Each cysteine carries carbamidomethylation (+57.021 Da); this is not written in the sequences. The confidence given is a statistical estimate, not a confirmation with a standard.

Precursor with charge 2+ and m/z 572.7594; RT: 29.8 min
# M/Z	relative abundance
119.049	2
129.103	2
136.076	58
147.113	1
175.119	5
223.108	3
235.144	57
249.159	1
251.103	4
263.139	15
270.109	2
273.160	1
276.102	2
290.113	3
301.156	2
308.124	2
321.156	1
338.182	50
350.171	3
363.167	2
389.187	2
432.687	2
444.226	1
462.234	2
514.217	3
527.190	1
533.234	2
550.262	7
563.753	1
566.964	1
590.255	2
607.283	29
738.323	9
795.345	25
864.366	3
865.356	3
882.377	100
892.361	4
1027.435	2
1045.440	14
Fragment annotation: 175.119 (y1), 338.182 (y2), 550.262 (y4), 607.283 (y5), 738.323 (y6), 795.345 (y7), 882.377 (y8), 1045.440 (y9), 263.139 (b2), 350.171 (b3), 321.156 (y2-NH3), 533.234 (y4-NH3), 590.255 (y5-NH3), 864.366 (y8-H2O), 865.356 (y8-NH3), 432.687 (y8-H2O(2+)), 1027.435 (y9-H2O), 514.217 (y9-H2O(2+)), 235.144 (a2), 563.753 (p-H2O(2+)), 223.108 (int(YS-CO)), 251.103 (int(YS)), 270.109 (int(GPD)), 276.102 (int(SGM)), 290.113 (int(YSG-H2O)), 308.124 (int(YSG)), 136.076 (imm. Y)
Best candidate: VYSGMGPDYR [secure]
Chemical formula: C50H73N13O16S
Theoretical neutral mass: 1143.5019 Da
Cleavages seen: 8 of 9
Neutral mass: 1143.504 Da
Residues whose order the peaks leave open: P7-D8

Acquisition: The sample is from Homo sapiens. Fragmentation technique: HCD.